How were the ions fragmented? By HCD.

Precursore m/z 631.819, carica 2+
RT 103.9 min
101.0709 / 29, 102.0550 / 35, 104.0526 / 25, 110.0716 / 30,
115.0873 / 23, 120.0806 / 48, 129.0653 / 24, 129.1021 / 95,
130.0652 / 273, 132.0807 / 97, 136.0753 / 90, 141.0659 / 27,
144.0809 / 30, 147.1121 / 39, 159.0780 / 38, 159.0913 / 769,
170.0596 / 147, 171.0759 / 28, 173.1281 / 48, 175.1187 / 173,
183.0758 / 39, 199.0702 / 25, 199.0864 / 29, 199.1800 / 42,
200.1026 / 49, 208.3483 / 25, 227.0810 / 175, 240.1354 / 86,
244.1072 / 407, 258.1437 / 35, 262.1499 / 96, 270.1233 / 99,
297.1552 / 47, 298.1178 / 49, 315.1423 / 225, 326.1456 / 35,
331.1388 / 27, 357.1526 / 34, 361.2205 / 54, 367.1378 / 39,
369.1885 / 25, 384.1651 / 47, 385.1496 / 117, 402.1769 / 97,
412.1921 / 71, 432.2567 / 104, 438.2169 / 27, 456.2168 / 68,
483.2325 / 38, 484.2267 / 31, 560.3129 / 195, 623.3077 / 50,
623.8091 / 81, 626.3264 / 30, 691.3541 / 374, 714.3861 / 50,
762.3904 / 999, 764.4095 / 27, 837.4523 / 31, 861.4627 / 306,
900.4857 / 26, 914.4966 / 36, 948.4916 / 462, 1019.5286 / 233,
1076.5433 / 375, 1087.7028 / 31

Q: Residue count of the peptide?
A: A total of 12 residues.

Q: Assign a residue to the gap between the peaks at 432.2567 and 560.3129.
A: The separation is 128.0562, consistent with glutamine (Q) at residue mass 128.0586.

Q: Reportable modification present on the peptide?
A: Nope.

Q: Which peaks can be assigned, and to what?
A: y1 at 175.1187, y2 at 262.1499, y3 at 361.2205, y4 at 432.2567, y5 at 560.3129, y6 at 691.3541, y7 at 762.3904, y8 at 861.4627, y9 at 948.4916, y10 at 1019.5286, y11 at 1076.5433, b2 at 244.1072, b3 at 315.1423, b4 at 402.1769, b4-H2O at 384.1651, b5-H2O at 483.2325, precursor-NH3++ at 623.3077, internal GA at 129.0653, internal AS-H2O at 141.0659, internal AS at 159.0780, internal QA at 200.1026, internal ASV-H2O at 240.1354, internal ASV at 258.1437, immonium Q at 101.0709, immonium M at 104.0526, immonium W at 159.0913

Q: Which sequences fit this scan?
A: WGASVAMQAVSR (99%)

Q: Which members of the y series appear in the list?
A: y1, y2, y3, y4, y5, y6, y7, y8, y9, y10 and y11.